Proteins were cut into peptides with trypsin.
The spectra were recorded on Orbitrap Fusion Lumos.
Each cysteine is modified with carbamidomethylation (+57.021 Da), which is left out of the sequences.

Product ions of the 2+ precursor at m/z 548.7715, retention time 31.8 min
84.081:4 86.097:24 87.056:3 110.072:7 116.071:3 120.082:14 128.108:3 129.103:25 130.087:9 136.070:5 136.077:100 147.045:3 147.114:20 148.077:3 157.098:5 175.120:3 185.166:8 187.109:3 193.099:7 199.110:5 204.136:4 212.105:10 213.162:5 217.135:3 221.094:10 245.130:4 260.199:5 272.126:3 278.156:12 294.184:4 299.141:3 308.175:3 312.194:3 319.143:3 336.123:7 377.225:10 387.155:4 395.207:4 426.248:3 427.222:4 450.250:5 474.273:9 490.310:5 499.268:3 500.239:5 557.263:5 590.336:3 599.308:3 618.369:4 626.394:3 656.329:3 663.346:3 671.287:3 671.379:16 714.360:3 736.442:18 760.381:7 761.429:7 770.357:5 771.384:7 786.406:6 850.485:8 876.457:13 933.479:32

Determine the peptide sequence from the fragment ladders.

Precursor: m/z 548.7715; charge: 2+; neutral mass: 1095.528 Da.

y ladder from the C-terminus, baseline water + proton = 19.018:
y1 147.114: +128.096 = K
y2 278.156: +131.042 = M
y3 377.225: +99.069 = V
y4 490.310: +113.085 = L/I
y5 618.369: +128.059 = Q
y6 761.429: +143.060 = E(+14.02)
y7 876.457: +115.028 = D
y8 933.479: +57.022 = G
From the last y ion up to MH+: 163.06 = Y

b series, N-terminal residue first, counted from a proton (1.007):
b2 221.094: +220.087 = a gap (could be G + Y, in either order)
b3 336.123: +115.029 = D

Peptide match YGDE[Methyl]QLVMK; calc. mass 1095.527 Da. The steps do not tell L from I, so the letters chosen there are not shown by the ladders.

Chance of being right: 90%
Peaks accounted for:
m/z 136.077: imm(Y)
m/z 933.479: y(8)+
m/z 129.103: y(1)-H2O+
m/z 86.097: imm(L/I)
m/z 147.114: y(1)+
m/z 876.457: y(7)+
m/z 278.156: y(2)+
m/z 221.094: b(2)+
m/z 377.225: y(3)+
m/z 130.087: y(1)-NH3+
m/z 185.166: LV-CO internal
m/z 761.429: y(6)+
m/z 193.099: a(2)+
m/z 336.123: b(3)+
m/z 490.310: y(4)+
m/z 500.239: DE[Methyl]QL internal
m/z 213.162: LV internal
m/z 84.081: imm(K-NH3)
m/z 387.155: DE[Methyl]Q internal
m/z 618.369: y(5)+
m/z 272.126: E[Methyl]Q internal